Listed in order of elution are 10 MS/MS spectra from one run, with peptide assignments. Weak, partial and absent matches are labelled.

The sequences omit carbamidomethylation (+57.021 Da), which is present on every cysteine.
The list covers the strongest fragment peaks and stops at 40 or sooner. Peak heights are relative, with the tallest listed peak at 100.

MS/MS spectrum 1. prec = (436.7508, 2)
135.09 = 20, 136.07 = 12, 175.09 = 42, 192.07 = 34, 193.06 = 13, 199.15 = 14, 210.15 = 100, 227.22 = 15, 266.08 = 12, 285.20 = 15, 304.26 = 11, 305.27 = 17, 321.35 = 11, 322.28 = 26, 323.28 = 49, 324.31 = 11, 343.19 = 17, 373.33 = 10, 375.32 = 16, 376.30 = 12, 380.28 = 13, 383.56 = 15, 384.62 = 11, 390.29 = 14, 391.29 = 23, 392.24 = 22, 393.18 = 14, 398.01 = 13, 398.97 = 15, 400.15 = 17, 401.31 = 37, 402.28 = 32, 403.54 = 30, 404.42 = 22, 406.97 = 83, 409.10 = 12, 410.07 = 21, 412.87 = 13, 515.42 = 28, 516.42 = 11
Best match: no confident match

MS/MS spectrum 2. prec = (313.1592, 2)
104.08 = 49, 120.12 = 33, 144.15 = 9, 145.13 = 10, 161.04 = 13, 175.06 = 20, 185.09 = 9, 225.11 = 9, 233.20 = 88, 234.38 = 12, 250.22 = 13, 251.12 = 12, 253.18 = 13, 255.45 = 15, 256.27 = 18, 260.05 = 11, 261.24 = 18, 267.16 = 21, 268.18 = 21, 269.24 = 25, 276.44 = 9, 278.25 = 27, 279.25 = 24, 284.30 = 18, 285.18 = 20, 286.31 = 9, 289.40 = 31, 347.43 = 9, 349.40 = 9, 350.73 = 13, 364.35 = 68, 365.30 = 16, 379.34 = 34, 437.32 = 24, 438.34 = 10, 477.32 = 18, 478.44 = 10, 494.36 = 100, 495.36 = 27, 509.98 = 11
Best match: no peptide assigned

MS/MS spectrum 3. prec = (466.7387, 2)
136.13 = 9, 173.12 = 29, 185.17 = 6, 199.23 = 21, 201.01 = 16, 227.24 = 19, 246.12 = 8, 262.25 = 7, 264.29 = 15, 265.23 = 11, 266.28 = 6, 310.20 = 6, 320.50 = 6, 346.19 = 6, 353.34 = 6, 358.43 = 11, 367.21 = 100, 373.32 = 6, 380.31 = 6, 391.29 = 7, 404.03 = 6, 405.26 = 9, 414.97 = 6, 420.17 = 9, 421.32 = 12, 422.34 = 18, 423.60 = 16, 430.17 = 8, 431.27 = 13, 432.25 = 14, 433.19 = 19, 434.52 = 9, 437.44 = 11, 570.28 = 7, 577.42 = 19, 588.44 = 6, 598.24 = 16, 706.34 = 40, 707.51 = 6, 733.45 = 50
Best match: LLEGEESR, 65%
Identified fragments: {"199.23": "a2", "227.24": "b2", "262.25": "y2", "373.32": "y3-H2O", "391.29": "y3", "577.42": "y5", "706.34": "y6", "707.51": "y6 13C"}

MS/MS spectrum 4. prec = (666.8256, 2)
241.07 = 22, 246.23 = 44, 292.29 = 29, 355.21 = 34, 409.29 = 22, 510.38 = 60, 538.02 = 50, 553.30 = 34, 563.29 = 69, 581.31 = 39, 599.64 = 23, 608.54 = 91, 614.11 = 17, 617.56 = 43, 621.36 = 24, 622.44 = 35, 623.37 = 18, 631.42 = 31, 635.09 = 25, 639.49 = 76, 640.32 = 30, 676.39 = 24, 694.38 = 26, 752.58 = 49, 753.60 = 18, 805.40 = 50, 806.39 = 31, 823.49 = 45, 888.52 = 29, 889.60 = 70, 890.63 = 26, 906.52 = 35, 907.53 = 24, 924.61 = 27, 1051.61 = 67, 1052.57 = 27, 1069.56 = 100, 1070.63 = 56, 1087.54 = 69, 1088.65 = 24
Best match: EENAHLETYKV, 99%
Monoisotopic mass: 1331.6357 Da | Matched intensity: 76% | Backbone bonds with an ion: 8 of 10 | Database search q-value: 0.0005 | Species: Saccharomyces cerevisiae
Identified fragments: {"241.07": "b2-H2O", "246.23": "y2", "355.21": "b3-H2O", "409.29": "y3", "510.38": "y4", "538.02": "y9^2", "563.29": "b5-H2O", "581.31": "b5", "608.54": "b10^2", "621.36": "y5-H2O", "639.49": "y5", "640.32": "y5 13C", "676.39": "b6-H2O", "694.38": "b6", "752.58": "y6", "753.60": "y6 13C", "805.40": "b7-H2O", "806.39": "b7-H2O 13C", "823.49": "b7", "889.60": "y7", "890.63": "y7 13C", "906.52": "b8-H2O", "907.53": "b8-H2O 13C", "924.61": "b8", "1069.56": "b9-H2O", "1070.63": "b9-H2O 13C", "1087.54": "b9", "1088.65": "b9 13C"}

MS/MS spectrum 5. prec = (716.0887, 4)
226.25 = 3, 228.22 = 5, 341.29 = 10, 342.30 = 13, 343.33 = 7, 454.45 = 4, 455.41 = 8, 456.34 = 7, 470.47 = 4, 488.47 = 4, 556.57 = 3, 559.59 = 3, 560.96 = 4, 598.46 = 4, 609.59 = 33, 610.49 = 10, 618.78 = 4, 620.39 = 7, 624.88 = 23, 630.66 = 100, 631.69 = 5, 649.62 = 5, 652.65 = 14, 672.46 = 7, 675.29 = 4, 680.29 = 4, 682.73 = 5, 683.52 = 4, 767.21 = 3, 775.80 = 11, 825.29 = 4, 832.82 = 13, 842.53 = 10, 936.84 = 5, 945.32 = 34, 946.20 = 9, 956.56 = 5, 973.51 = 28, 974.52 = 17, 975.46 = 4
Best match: FHNSNNAGMPQNQGFPPQFKPYQGR, 90%
Monoisotopic mass: 2860.3252 Da | Matched intensity: 60% | Backbone bonds with an ion: 7 of 24 | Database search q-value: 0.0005 | Species: Saccharomyces cerevisiae
Identified fragments: {"342.30": "y3-H2O", "560.96": "y9^2", "609.59": "y10^2", "620.39": "y5", "630.66": "y16^3", "775.80": "y13^2", "832.82": "y14^2", "842.53": "b8", "945.32": "y16^2", "973.51": "b9", "974.52": "b9 13C"}

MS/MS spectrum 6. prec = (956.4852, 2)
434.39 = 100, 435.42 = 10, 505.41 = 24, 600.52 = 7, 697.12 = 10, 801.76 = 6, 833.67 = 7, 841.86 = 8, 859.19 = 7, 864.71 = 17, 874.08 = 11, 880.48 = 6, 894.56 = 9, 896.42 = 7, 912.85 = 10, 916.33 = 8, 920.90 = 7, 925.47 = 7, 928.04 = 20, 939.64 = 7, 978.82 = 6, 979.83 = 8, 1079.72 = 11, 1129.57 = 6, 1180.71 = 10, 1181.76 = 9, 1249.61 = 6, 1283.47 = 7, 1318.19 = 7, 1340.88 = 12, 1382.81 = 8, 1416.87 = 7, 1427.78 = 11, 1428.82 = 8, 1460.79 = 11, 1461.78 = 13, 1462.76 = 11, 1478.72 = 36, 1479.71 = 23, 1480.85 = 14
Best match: no peptide assigned

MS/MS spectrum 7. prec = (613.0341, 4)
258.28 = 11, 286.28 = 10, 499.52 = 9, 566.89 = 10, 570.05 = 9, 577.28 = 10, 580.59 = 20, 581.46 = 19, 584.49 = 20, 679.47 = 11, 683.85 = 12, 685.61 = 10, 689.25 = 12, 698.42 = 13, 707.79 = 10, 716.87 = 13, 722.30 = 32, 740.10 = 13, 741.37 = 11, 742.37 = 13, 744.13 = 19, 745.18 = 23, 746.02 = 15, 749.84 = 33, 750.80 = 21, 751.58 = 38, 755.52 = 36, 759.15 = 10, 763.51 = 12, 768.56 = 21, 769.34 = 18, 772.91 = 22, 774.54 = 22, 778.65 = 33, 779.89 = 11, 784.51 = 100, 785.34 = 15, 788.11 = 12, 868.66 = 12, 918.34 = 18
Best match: no reliable match

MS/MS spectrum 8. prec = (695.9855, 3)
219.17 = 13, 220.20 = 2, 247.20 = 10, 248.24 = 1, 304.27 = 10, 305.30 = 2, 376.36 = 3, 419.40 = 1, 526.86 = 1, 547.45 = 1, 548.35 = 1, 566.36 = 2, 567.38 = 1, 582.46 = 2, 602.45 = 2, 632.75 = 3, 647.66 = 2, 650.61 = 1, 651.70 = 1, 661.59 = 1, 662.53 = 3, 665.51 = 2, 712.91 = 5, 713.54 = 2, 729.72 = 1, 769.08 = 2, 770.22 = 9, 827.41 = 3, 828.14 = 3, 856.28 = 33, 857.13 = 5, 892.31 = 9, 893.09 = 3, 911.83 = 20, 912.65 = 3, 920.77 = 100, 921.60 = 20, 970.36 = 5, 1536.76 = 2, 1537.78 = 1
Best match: FVEGDNPEEFEKVFDER, 99%
Monoisotopic mass: 2084.9327 Da | Matched intensity: 77% | Backbone bonds with an ion: 8 of 16 | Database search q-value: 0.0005 | Species: Saccharomyces cerevisiae
Identified fragments: {"219.17": "a2", "247.20": "b2", "304.27": "y2", "376.36": "b3", "566.36": "y4", "662.53": "b6", "712.91": "y11^2", "770.22": "y12^2", "827.41": "y13^2", "856.28": "y14^2", "892.31": "b15^2", "911.83": "y15-H2O^2 or y15-NH3^2", "920.77": "y15^2", "970.36": "y16^2"}

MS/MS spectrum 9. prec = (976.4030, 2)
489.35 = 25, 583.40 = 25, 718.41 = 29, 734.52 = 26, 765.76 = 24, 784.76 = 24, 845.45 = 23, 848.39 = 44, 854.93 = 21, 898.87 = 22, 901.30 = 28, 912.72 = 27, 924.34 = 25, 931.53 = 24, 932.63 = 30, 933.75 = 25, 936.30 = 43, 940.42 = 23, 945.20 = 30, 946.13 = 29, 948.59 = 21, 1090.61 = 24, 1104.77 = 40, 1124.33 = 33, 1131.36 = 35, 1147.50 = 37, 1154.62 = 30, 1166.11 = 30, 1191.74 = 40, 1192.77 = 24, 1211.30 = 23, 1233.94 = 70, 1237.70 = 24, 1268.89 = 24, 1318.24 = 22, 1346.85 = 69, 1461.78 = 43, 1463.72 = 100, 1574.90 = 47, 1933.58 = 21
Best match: MEDLPEM(ox)IEELDIDDE, 99%
Monoisotopic mass: 1950.7962 Da | Matched intensity: 37% | Backbone bonds with an ion: 8 of 15 | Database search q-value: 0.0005 | Species: Saccharomyces cerevisiae
Identified fragments: {"489.35": "b4", "848.39": "y7", "1090.61": "y9", "1104.77": "b9", "1233.94": "b10", "1237.70": "y10", "1346.85": "b11", "1461.78": "b12", "1463.72": "y12", "1574.90": "b13"}

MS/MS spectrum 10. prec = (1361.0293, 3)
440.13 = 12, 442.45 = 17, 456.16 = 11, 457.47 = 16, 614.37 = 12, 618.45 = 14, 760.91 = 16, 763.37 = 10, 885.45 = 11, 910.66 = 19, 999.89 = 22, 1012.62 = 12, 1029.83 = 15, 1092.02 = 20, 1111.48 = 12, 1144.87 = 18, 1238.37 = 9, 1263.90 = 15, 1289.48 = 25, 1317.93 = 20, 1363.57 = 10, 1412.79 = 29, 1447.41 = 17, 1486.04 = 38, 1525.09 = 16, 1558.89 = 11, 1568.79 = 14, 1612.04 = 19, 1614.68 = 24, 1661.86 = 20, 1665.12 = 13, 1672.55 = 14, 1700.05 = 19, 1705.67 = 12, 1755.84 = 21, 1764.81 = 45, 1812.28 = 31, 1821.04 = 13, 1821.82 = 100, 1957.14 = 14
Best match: unassigned

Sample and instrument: Taxon: Saccharomyces cerevisiae. Digested with trypsin. Instrument = LTQ Orbitrap Velos; fragmentation = CID. Fragment tolerance: 0.5 m/z.